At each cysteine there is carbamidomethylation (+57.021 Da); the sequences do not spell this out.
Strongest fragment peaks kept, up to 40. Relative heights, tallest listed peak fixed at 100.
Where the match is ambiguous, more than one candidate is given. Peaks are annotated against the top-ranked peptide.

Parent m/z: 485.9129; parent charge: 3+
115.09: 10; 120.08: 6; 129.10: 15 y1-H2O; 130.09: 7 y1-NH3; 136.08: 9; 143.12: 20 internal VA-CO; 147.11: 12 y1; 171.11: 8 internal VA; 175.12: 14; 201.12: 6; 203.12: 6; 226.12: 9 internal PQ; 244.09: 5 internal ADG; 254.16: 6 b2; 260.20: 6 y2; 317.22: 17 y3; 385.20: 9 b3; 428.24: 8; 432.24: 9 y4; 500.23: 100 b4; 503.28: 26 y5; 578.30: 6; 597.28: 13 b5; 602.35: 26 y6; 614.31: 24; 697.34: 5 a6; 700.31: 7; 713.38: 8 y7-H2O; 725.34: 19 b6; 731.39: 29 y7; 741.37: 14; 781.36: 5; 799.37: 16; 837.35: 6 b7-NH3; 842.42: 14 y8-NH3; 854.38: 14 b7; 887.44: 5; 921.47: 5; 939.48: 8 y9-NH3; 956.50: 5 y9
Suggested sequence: RPMDPQEVADGLK
Certainty: 0.99
Alternatives: none close
Formula: C61H102N18O21S
Error: -1.3 ppm
Intensity explained: 74%
Bonds covered: 11 of 12

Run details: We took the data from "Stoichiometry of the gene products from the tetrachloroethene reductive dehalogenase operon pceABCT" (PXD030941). Digestion: trypsin. The mass spectrometer used for acquisition was Orbitrap Exploris 480.